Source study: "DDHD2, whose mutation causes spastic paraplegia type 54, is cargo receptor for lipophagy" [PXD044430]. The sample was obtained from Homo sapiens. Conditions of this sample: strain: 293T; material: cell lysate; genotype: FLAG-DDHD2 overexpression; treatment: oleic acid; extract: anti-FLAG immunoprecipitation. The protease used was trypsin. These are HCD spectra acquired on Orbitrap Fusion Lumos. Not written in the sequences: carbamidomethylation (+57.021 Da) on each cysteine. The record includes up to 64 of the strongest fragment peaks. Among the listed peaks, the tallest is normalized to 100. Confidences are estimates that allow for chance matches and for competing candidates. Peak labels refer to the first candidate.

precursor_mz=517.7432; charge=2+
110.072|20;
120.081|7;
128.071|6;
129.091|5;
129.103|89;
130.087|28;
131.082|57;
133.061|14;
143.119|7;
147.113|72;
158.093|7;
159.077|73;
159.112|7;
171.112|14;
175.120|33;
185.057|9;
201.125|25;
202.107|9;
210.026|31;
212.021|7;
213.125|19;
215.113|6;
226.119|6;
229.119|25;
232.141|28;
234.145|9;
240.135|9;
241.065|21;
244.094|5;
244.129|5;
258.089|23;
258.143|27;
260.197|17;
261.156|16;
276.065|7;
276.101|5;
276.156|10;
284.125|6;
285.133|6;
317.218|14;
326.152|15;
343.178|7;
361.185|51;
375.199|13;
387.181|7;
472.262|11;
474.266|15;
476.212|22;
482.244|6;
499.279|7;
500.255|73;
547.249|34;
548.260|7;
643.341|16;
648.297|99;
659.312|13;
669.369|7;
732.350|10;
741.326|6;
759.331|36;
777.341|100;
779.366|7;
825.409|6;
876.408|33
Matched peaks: a2+ 131.08; internal-AV-CO 143.12; y1-NH3+ 158.09; b2+ 159.08; internal-AV 171.11; y1+ 175.12; internal-VE-CO 201.13; y2-NH3+ 215.11; internal-VE 229.12; y2+ 232.14; b3-H2O+ 240.14; b3+ 258.14; y3-H2O+ 343.18; y3+ 361.19; y4+ 476.21; y5+ 547.25; y6+ 648.30; y7-H2O+ 759.33; y7+ 777.34; y8+ 876.41
Putative peptide: SAVETADEGR
Confidence in the match: 0.99
Mods: none
Chemical formula: C40H67N13O19
Calculated monoisotopic mass: 1033.4676 Da
Matched intensity: 50%
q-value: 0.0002
Protein: RB1-inducible coiled-coil protein 1 (RB1CC1, Q8TDY2)
Location: 1424-1433
Protein's organism: Homo sapiens
Measured neutral mass: 1033.472 Da
Order not fixed by the main ion series: S1-A2